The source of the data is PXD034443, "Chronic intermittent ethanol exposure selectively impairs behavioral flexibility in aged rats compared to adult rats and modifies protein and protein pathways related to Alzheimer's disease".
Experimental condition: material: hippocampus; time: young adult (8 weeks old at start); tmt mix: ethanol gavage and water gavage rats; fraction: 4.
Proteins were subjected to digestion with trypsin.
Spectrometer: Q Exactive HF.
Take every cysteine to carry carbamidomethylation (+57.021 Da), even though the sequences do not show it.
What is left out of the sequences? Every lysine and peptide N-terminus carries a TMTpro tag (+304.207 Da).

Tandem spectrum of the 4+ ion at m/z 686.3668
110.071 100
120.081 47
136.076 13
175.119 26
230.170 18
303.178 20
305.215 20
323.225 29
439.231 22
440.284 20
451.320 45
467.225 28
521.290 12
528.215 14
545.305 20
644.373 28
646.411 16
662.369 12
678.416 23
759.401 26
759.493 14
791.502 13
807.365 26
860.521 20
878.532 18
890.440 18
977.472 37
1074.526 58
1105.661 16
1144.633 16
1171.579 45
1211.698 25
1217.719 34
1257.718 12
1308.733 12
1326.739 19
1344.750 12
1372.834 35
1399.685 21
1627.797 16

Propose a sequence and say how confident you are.
#1 TDLHPIYISVQPPSMDVLEQR (confidence 0.99)

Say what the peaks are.
y1 = 175.12, y2 = 303.18, y4 = 545.31, y5 = 644.37, y6 = 759.40, y7 = 890.44, y8 = 977.47, y9 = 1074.53, y10 = 1171.58, b2 = 521.29, b7 = 1144.63, b8 = 1257.72, b9 = 1344.75, b9-H2O = 1326.74, internal-PPSMD = 528.22, immonium H = 110.07, immonium Y = 136.08, cleaved tag = 305.22

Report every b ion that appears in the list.
b2, b7, b8 and b9.

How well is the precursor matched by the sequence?
m/z calculated: 686.3668. Resulting error: -0.1 ppm.

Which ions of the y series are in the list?
y1, y2, y4, y5, y6, y7, y8, y9 and y10.

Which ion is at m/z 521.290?
The ion at m/z 521.290 is b2, corresponding to the first 2 residues (TD), charge 1+.